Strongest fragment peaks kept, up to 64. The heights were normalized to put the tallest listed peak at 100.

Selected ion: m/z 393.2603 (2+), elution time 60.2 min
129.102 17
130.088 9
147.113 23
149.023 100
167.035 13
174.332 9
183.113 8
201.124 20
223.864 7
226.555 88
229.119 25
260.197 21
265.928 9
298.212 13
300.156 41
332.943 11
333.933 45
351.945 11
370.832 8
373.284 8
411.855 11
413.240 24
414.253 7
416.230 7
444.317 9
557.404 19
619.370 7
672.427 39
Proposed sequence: IDLALIK - firm
PTMs: none | Elemental formula: C37H68N8O10 | Monoisotopic mass: 784.5058 Da | Precursor error: +0.3 ppm | Explained intensity: 44% | Bonds covered: 6 of 6 | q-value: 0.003 | Protein: Mannosyltransferase (FOMPIDRAFT_143114, S8EAA4) | Position in protein: 508-514 | Precursor neutral mass: 784.506 Da
Ion assignments:
147.113 → y1
260.197 → y2
373.284 → y3
444.317 → y4
557.404 → y5
672.427 → y6
229.119 → b2
413.240 → b4
129.102 → y1-H2O
130.088 → y1-NH3
201.124 → a2
298.212 → int. LAL
300.156 → int. DLA

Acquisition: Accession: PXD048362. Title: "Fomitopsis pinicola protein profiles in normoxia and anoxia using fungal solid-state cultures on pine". Organism of origin: Fomitopsis pinicola. The proteins had been digested by trypsin. Instrument used: Orbitrap Exploris 480.